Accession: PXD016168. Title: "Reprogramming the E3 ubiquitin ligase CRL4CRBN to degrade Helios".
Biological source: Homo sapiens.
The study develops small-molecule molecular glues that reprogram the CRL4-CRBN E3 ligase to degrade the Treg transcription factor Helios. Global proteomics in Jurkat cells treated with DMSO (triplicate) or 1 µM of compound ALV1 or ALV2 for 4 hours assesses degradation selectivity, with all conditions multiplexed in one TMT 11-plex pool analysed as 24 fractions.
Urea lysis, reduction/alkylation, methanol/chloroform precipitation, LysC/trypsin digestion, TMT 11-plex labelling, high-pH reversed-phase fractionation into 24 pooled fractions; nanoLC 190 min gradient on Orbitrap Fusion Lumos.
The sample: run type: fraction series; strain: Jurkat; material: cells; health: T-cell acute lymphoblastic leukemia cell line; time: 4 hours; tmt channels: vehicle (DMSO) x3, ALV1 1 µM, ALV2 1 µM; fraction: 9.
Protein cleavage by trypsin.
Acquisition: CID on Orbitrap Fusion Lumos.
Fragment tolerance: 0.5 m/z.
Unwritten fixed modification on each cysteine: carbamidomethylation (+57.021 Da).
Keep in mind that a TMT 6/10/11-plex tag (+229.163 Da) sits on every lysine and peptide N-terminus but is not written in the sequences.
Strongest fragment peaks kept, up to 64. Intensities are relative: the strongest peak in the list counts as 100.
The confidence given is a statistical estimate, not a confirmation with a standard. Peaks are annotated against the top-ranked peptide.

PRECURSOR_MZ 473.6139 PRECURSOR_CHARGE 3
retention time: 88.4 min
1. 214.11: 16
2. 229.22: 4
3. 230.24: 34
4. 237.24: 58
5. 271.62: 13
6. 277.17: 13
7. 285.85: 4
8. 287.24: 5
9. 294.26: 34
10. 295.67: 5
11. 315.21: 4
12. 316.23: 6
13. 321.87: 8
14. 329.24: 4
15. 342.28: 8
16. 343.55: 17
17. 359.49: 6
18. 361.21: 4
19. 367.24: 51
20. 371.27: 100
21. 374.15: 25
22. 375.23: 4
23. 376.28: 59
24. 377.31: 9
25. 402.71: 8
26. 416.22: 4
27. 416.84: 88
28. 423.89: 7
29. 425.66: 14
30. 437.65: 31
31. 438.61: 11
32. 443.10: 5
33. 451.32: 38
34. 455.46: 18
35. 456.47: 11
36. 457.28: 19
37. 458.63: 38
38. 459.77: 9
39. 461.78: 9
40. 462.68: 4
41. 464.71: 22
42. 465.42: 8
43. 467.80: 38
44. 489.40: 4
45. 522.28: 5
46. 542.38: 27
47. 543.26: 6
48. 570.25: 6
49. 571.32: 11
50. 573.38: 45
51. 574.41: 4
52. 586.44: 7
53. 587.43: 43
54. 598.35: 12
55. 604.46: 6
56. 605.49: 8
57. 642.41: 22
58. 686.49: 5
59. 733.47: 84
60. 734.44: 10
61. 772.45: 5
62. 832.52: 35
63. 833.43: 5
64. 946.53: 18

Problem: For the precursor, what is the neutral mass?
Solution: Computed: 1417.820 Da. Method: (m/z − 1.00728) × 3.

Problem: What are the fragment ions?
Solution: 376.28 is y1; 237.24 is y2(2+); 587.43 is y3; 294.26 is y3(2+); 686.49 is y4; 423.89 is y5(2+); 361.21 is b1; 573.38 is b3; 733.47 is b4; 367.24 is b4(2+); 832.52 is b5; 416.84 is b5(2+); 946.53 is b6; 522.28 is b7(2+); 467.80 is precursor-H2O(3+); 377.31 is y1 M+1; 574.41 is b3 M+1; 734.44 is b4 M+1; 833.43 is b5 M+1

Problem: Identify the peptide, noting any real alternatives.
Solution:
1. MIVCVNPK (near certain)